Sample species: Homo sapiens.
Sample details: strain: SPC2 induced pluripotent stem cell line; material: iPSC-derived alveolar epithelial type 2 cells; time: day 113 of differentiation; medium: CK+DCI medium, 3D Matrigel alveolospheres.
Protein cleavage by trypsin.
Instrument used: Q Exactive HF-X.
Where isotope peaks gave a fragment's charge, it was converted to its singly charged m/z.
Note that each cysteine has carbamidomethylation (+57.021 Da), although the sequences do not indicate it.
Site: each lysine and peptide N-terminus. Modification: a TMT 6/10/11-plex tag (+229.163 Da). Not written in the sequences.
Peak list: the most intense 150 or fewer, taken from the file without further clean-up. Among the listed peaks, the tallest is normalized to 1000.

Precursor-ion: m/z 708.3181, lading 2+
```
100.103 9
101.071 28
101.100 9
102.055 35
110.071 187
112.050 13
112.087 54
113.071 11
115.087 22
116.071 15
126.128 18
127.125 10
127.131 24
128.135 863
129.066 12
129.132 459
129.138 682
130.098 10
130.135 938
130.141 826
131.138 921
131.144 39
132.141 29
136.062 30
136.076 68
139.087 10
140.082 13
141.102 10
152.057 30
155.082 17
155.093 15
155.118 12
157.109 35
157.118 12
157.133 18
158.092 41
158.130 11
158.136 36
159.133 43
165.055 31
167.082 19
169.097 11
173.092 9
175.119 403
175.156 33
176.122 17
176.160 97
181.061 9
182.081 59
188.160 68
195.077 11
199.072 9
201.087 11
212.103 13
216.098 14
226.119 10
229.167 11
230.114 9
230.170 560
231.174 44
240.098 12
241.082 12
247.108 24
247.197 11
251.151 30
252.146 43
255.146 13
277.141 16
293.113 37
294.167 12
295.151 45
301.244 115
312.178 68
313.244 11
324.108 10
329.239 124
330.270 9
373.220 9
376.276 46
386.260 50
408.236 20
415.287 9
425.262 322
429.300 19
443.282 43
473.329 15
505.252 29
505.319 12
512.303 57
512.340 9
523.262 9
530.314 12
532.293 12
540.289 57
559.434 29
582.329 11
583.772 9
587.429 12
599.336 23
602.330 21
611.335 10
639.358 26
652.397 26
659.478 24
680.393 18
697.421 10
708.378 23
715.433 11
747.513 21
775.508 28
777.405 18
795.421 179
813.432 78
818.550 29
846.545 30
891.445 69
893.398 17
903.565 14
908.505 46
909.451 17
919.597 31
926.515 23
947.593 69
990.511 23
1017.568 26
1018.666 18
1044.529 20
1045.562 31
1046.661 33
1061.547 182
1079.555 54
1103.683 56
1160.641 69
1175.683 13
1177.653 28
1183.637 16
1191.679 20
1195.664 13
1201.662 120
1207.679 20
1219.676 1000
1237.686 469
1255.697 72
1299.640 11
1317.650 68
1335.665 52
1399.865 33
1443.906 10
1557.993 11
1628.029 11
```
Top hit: VGGS(ph)S(ph)VDLHR 99%
Mods: phosphorylation on S4 and phosphorylation on S5; Formula: C50[13C]4H93N16[15N]O23P2; Source protein: Catenin delta-1 (CTNND1, O60716); Residues: 265-274; Measured neutral mass: 1414.622 Da; Order not shown by the fragments: none
Fragment assignments: 110.071 [H immonium], 112.087 [R-17 immonium], 126.128 [reporter], 127.125 [reporter], 127.131 [reporter], 128.135 [reporter], 129.132 [reporter], 129.138 [reporter], 130.135 [reporter], 130.141 [reporter], 131.138 [reporter], 131.144 [reporter], 132.141 [reporter iso1], 157.109 [y1-18], 158.092 [y1-17], 175.119 [y1], 176.122 [y1 iso1], 230.170 [tag ion], 231.174 [tag ion iso1], 294.167 [y2-18], 295.151 [y2-17], 301.244 [a1], 312.178 [y2], 329.239 [b1], 386.260 [b2], 408.236 [y3-17], 415.287 [a3], 425.262 [y3], 443.282 [b3], 512.303 [b4-98], 523.262 [y4-17], 540.289 [y4], 639.358 [y5], 893.398 [b7-98]